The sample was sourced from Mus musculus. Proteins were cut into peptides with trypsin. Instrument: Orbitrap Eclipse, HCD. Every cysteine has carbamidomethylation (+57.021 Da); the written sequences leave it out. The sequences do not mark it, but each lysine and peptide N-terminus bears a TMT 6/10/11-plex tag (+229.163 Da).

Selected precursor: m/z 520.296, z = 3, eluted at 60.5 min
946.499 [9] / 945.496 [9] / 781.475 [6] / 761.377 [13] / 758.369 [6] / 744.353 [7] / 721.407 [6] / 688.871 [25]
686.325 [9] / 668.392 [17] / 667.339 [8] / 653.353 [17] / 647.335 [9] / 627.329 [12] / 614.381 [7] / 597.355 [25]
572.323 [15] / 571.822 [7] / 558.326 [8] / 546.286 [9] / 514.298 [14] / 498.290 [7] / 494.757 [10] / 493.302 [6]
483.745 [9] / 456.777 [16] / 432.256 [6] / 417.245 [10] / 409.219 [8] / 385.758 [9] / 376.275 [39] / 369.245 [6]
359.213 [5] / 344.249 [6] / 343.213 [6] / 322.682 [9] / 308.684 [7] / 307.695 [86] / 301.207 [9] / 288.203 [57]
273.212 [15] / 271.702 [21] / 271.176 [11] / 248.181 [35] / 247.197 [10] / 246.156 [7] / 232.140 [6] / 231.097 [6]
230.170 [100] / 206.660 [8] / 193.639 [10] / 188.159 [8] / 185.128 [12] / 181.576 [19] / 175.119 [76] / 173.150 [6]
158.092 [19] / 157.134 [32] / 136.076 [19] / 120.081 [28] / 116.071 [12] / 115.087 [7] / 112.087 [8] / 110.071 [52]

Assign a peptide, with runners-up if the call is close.
RIDALNTEELR (99%)

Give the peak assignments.
112.087 -> Imm-R-NH3 | 157.134 -> internal AL-CO | 158.092 -> y1-NH3 | 175.119 -> y1 | 185.128 -> internal AL | 193.639 -> b1(2+) | 230.170 -> tag ion | 231.097 -> internal TE | 271.176 -> y2-NH3 | 288.203 -> y2 | 307.695 -> b3(2+) | 343.213 -> b4(2+) | 417.245 -> y3 | 456.777 -> b6(2+) | 498.290 -> b7-H2O(2+) | 514.298 -> parent-H2O(3+) | 546.286 -> y4 | 571.822 -> b8(2+) | 597.355 -> b3-NH3 | 614.381 -> b3 | 647.335 -> y5 | 668.392 -> b4-NH3 | 744.353 -> y6-NH3 | 761.377 -> y6 | 781.475 -> b5-NH3 | 945.496 -> y8 | 946.499 -> y8 iso1

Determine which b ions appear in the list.
b1, b3, b4, b6 and b8.

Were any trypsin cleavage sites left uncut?
The peptide has 1, after R1.

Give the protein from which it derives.
Oxidation resistance protein 1 (Oxr1, Q4KMM3), residues 655 to 665.